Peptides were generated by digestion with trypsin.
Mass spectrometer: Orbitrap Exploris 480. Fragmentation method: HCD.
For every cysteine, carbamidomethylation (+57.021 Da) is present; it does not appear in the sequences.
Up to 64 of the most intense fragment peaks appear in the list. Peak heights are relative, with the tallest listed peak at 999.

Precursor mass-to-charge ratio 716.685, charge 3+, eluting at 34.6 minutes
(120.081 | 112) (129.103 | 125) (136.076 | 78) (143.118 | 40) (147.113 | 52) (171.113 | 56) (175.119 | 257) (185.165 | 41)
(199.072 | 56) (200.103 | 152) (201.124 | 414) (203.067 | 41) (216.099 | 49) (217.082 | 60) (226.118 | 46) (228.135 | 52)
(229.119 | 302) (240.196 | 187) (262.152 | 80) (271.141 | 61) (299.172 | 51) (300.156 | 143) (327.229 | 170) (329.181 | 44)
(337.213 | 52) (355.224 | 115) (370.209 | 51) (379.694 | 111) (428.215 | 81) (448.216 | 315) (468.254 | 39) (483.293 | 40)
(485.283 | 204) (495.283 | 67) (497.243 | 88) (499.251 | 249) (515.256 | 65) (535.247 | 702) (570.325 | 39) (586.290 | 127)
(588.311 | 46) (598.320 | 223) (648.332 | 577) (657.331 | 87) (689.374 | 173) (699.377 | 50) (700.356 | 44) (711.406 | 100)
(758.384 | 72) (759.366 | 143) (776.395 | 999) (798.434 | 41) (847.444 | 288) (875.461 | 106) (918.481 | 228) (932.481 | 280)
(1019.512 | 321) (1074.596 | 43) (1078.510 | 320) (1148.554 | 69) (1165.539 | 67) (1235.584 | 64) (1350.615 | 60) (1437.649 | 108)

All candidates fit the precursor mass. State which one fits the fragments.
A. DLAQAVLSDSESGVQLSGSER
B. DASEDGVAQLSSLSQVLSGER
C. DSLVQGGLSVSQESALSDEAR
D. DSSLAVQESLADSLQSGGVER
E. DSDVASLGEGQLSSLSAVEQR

Answer: A

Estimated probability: 0.99
Annotated peaks: 143.118 = internal AV-CO | 171.113 = internal AV | 175.119 = y1+ | 199.072 = internal SE-H2O | 200.103 = internal AQ | 201.124 = a2+ | 203.067 = internal SD | 216.099 = y4-NH3++ | 217.082 = internal SE | 228.135 = internal VQ | 229.119 = b2+ | 271.141 = internal AQA | 299.172 = internal QAV | 300.156 = b3+ | 329.181 = internal QLS | 370.209 = internal AQAV | 379.694 = y7-H2O++ | 428.215 = b4+ | 448.216 = y4+ | 499.251 = b5+ | 535.247 = y5+ | 570.325 = a6+ | 598.320 = b6+ | 648.332 = y6+ | 711.406 = b7+ | 758.384 = y7-H2O+ | 759.366 = y7-NH3+ | 776.395 = y7+ | 798.434 = b8+ | 875.461 = y8+ | 932.481 = y9+ | 1019.512 = y10+ | 1148.554 = y11+ | 1235.584 = y12+ | 1350.615 = y13+ | 1437.649 = y14+